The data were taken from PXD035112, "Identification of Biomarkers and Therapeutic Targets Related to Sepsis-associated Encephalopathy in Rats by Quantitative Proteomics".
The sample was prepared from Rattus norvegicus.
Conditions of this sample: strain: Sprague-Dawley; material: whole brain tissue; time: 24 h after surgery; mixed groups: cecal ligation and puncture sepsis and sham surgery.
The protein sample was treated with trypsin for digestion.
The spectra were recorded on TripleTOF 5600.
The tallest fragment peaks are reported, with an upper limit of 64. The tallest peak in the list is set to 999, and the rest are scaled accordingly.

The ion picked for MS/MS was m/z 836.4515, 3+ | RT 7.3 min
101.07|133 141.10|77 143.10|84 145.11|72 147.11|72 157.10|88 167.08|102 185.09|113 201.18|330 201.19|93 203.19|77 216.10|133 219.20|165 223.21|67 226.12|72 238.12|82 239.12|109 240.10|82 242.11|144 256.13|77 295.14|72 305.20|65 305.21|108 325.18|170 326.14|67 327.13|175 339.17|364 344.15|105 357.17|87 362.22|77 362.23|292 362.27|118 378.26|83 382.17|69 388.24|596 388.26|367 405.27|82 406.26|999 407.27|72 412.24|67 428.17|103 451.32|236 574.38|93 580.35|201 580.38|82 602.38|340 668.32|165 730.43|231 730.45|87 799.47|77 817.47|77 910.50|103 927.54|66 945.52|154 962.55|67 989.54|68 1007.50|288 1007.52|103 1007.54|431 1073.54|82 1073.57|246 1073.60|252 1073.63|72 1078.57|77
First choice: (+304.21)-TPVQSQQPSATAPSGADEK(+304.21)
Match confidence: secure, 99%
Mods: an iTRAQ 8-plex tag on the N-terminus and an iTRAQ 8-plex tag on K19
Chemical formula: C92[13C]14H175N29[15N]2O38
Bonds covered: 10 of 18
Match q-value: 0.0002
Protein: 26S proteasome non-ATPase regulatory subunit 2 (Psmd2, Q4FZT9)
Residues: 9-27
Protein's organism: Rattus norvegicus
Neutral mass: 2506.333 Da
Peak annotations:
216.10,int(SGA)
242.11,int(PSG)
256.13,int(PSA)
344.15,int(QSQ)
378.26,a1
406.26,b1
428.17,int(PSGAD)
451.32,y1
574.38,a3
580.35,y2
602.38,b3
730.43,b4
799.47,b5-H2O
817.47,b5
945.52,b6
1007.54,y7
1073.60,b7
1078.57,y8